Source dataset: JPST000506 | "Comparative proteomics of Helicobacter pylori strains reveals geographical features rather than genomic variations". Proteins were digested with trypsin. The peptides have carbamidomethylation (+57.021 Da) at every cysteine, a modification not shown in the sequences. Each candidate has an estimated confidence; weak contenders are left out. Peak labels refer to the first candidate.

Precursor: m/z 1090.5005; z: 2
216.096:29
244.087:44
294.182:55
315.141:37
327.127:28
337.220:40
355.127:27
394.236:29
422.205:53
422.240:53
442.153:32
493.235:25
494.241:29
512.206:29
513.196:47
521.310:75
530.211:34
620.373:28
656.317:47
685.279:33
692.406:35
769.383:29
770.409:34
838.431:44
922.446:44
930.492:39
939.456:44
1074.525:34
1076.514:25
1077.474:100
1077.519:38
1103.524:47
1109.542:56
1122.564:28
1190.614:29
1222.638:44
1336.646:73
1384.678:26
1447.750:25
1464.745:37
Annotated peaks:
294.182 y2 +FK
521.310 y4 +NL
1109.542 y9
1222.638 y10 +L
1336.646 y11 +N
530.211 b5
327.127 b3-H2O
442.153 b4-NH3
512.206 b5-H2O
513.196 b5-NH3
216.096 a2
Proposed sequence: DQTNAWQNLCEQ[+0.9840]GLNLFK
Match probability: 0.30
Also possible: DQTNAWQNLCEQGLN[+0.9840]LFK - 0.20
Precursor neutral mass: 2178.986 Da